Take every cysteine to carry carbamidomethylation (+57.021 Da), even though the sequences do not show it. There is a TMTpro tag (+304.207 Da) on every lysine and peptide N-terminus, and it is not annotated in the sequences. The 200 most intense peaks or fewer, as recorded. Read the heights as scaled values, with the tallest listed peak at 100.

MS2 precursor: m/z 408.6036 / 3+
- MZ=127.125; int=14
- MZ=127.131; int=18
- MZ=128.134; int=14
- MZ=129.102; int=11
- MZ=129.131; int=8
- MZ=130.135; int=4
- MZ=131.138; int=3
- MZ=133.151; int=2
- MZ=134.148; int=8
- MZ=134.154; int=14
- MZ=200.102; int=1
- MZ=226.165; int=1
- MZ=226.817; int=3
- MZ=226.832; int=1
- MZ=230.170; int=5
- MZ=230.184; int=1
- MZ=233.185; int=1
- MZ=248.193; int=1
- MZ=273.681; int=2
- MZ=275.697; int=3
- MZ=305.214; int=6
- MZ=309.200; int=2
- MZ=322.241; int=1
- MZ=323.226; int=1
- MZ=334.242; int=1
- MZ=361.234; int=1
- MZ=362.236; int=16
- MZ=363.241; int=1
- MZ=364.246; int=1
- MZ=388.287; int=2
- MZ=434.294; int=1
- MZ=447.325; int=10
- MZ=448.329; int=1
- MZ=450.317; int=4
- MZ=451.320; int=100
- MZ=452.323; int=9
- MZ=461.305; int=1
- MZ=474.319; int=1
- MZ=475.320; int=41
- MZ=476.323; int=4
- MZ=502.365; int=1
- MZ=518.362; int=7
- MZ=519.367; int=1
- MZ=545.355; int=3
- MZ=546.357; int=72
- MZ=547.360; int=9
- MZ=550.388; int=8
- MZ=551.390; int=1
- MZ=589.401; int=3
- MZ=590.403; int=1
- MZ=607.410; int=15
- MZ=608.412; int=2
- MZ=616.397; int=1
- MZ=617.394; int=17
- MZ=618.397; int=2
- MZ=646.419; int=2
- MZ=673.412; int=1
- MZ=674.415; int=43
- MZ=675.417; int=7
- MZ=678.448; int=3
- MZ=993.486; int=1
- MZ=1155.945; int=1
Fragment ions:
127.125 → reporter ion
127.131 → reporter ion
128.134 → reporter ion
129.131 → reporter ion
130.135 → reporter ion
131.138 → reporter ion
133.151 → reporter ion
134.148 → reporter ion
134.154 → reporter ion
200.102 → int(AAG)
226.165 → y1^2
275.697 → y2^2
305.214 → tag ion
334.242 → a1
362.236 → b1
363.241 → b1+i
434.294 → y1-NH3
447.325 → a2
448.329 → a2+i
451.320 → y1
452.323 → y1+i
475.320 → b2
476.323 → b2+i
518.362 → a3
519.367 → a3+i
546.357 → b3
547.360 → b3+i
550.388 → y2
551.390 → y2+i
589.401 → y3-H2O
590.403 → y3-H2O+i
607.410 → y3
608.412 → y3+i
617.394 → b4
618.397 → b4+i
646.419 → a5
674.415 → b5
675.417 → b5+i
678.448 → y4
Peptide candidates:
1. GLAAGVK - secure
Mods: only the fixed ones; Calculated mass: 1222.7895 Da; Error: -0.4 ppm; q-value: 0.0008; Protein: Glycine zipper 2TM domain-containing protein (Bd1047, Q6MP21); Position in protein: 239-245; Taxon: Bdellovibrio bacteriovorus

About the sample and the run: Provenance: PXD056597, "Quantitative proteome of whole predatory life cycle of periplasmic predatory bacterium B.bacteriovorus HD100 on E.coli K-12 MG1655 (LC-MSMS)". This one is from Bdellovibrio bacteriovorus HD100. Experimental condition: strain: HD100 and K-12 MG1655; material: cell pellet; genotype: wild type; medium: Ca/HEPES buffer. Proteolysis: trypsin. The instrument was Orbitrap Fusion Lumos.